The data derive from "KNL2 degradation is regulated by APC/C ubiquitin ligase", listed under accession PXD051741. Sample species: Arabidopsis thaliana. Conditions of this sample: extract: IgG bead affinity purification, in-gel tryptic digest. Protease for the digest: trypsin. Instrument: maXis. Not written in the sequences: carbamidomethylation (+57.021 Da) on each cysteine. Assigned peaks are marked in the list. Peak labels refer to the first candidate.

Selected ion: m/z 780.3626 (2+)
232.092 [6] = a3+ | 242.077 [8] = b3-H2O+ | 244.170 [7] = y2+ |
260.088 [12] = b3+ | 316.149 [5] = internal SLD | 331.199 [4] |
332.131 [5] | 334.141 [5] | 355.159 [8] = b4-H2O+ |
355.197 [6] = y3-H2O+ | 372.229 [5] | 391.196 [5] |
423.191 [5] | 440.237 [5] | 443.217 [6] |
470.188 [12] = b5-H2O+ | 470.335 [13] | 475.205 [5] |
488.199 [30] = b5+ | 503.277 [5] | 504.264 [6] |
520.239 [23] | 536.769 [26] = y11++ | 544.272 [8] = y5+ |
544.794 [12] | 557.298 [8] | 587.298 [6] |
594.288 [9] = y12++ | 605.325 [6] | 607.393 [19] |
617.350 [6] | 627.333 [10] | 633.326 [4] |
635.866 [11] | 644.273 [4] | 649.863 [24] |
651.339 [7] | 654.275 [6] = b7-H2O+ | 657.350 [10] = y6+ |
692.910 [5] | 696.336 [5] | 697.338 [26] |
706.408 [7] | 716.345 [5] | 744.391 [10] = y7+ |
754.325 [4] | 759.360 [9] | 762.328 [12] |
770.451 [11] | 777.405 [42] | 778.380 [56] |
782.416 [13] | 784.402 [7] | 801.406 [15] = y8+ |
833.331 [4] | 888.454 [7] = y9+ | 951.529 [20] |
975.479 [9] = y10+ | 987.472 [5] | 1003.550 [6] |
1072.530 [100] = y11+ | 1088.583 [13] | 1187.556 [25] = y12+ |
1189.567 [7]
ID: DGSLDPSSGSIGNEPK (prob. 0.99)
Mods: none
Molecular formula: C63H102N18O28
Calculated monoisotopic mass: 1558.7111 Da
Precursor mass error: -0.3 ppm
Intensity explained: 41%
Further peaks fit a co-eluting peptide: RILEINPDHPIIK (2+, m/z 779.46): y4+ 470.335, y5+ 607.393, b8+ 951.529, b9+ 1088.583